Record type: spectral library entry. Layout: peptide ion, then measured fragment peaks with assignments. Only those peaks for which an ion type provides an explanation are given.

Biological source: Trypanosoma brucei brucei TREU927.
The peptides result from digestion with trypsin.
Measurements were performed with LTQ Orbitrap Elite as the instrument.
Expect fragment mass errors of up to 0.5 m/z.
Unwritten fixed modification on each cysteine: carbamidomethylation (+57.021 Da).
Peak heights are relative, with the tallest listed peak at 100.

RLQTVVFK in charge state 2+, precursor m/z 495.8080
147.12	11	y1+
276.16	15	y2-H2O+
294.17	39	y2+
393.37	9	y3+
398.37	4	b3+
481.30	5	b4-H2O+
487.13	41	p-H2O++
598.44	28	b5+
599.51	7	b5+ isotope
669.52	9	a6+
680.52	2	b6-NH3+
697.49	100	b6+
698.50	27	b6+ isotope
827.61	3	b7-NH3+
834.65	3	y7+
844.59	50	b7+
845.56	19	b7+ isotope
Estimated confidence: very strong, 99%

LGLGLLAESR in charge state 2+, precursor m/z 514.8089
171.20	5	b2+
175.17	6	y1+
262.22	16	y2+
284.24	8	b3+
313.35	10	a4+
341.27	19	b4+
391.22	32	y3+
392.31	4	y3+ isotope
429.92	39	y8++
454.39	41	b5+
455.53	10	b5+ isotope
462.28	100	y4+
463.42	15	y4+ isotope
505.99	33	p-H2O++
539.43	19	a6+
549.40	10	b6-H2O+
550.43	2	b6-H2O+ isotope
567.44	26	b6+
568.42	10	b6+ isotope
575.39	89	y5+
576.51	17	y5+ isotope
620.51	2	b7-H2O+
638.60	11	b7+
639.52	2	b7+ isotope
688.47	13	y6+
689.52	7	y6+ isotope
745.49	38	y7+
746.46	11	y7+ isotope
767.62	5	b8+
768.54	2	b8+ isotope
854.52	3	b9+
858.65	8	y8+
859.45	3	y8+ isotope
915.63	6	y9+
916.77	3	y9+ isotope
Estimated confidence: very strong, 99%

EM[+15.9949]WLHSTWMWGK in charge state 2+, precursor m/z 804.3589
390.30	31	y3+
445.15	24	b3-H2O+
463.17	12	b3+
516.90	23	y8++
521.33	24	y4+
666.50	24	y10++
685.31	12	a5+
689.34	19	y5-H2O+
695.34	22	b5-H2O+
696.42	12	b5-H2O+ isotope
707.45	21	y5+
708.49	12	y5+ isotope
713.36	14	b5+
739.98	24	y11++
795.50	100	p-H2O++
895.42	65	y7+
896.51	20	y7+ isotope
1032.51	89	y8+
1033.45	34	y8+ isotope
1145.62	11	y9+
1218.63	20	b9+
1386.73	10	b10-H2O+
Estimated confidence: very strong, 99%

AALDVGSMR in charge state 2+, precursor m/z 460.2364
175.02	10	y1+
256.21	10	b3+
371.22	23	b4+
389.24	70	y7++
393.21	17	y3+
442.36	21	a5+
450.11	100	y4+
451.10	41	y4+ isotope
470.30	27	b5+
527.35	13	b6+
549.35	32	y5+
664.37	52	y6+
665.39	4	y6+ isotope
777.47	40	y7+
Estimated confidence: very strong, 99%